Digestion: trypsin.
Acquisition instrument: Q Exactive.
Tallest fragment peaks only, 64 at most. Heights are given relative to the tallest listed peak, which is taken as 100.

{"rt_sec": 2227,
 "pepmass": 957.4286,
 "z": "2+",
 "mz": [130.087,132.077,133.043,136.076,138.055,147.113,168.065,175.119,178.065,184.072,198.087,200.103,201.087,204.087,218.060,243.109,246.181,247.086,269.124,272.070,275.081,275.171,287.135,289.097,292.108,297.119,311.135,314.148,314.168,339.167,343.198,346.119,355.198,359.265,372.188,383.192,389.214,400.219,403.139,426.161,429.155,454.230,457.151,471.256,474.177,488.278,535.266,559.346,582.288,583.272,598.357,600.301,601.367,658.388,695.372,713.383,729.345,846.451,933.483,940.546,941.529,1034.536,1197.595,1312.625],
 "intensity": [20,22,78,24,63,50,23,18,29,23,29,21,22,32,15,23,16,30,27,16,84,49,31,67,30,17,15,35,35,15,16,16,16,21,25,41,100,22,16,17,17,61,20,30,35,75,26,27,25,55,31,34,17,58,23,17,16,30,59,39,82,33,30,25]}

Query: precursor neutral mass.
(m/z − 1.00728) × 2 = 1912.843 Da.

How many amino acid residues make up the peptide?
Peptide length = 19 residues.

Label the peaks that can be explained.
- y1-NH3, 130.087
- C(cam) immonium, 133.043
- Y immonium, 136.076
- y1, 147.113
- internal NGA, 243.109
- a3, 247.086
- b3, 275.081
- y3, 275.171
- internal GC[Carbamidomethyl]Q, 346.119
- y4-NH3, 372.188
- y4, 389.214
- b4, 403.139
- b5-NH3, 457.151
- y5-NH3, 471.256
- b5, 474.177
- y5, 488.278
- y6, 601.367
- y7, 658.388
- y9, 846.451
- y10, 933.483
- y11, 1034.536
- y12, 1197.595
- y13, 1312.625

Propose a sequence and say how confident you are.
GGC[Carbamidomethyl]QAQDYTSGMGIVNGAK, 0.99